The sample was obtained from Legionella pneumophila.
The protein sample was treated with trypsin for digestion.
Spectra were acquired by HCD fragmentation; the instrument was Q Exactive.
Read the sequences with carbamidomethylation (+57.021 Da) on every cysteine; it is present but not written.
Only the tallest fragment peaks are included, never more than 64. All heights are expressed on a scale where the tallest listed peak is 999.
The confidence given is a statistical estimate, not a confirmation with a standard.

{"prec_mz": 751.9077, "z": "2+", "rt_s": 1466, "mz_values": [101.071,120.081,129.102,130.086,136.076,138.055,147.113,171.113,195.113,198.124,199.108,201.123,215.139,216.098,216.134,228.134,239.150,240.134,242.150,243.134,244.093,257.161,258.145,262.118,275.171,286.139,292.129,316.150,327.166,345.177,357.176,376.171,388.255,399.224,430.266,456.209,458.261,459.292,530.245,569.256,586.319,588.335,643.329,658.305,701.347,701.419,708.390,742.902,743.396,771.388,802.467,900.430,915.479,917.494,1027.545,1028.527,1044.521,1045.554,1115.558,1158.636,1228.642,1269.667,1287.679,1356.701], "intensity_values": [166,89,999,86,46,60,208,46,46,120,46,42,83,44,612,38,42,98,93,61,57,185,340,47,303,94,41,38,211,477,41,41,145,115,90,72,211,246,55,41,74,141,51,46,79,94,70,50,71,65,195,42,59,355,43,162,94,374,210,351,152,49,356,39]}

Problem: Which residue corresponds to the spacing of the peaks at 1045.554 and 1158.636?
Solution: It works out to 113.082, which fits leucine or isoleucine (L/I) (residue mass 113.084).

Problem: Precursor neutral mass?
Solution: 1501.801 Da, obtained as 2 × (m/z − 1.00728).

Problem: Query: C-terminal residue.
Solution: K = lysine.

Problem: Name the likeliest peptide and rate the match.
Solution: SKEIQDTLEAIQK 0.99

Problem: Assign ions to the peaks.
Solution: Q immonium at 101.071 | y1-H2O at 129.102 | y1-NH3 at 130.086 | y1 at 147.113 | b2-H2O at 198.124 | b2-NH3 at 199.108 | internal TL at 215.139 | internal QD-CO at 216.098 | b2 at 216.134 | internal IQ at 242.150 | internal EI at 243.134 | internal QD at 244.093 | y2-H2O at 257.161 | y2-NH3 at 258.145 | y2 at 275.171 | b3-H2O at 327.166 | b3 at 345.177 | internal IQD at 357.176 | y3 at 388.255 | a4 at 430.266 | b4 at 458.261 | y4 at 459.292 | b5 at 586.319 | y5 at 588.335 | b6 at 701.347 | y6 at 701.419 | y12^2 at 708.390 | p-H2O^2 at 742.902 | p-NH3^2 at 743.396 | y7 at 802.467 | b8 at 915.479 | y8 at 917.494 | y9-H2O at 1027.545 | y9-NH3 at 1028.527 | b9 at 1044.521 | y9 at 1045.554 | b10 at 1115.558 | y10 at 1158.636 | b11 at 1228.642 | y11-H2O at 1269.667 | y11 at 1287.679 | b12 at 1356.701

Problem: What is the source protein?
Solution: MCE family protein (C3928_01520, A0A2S6F7P3), residues 193 to 205; the same sequence is also encoded elsewhere (other genes: 4).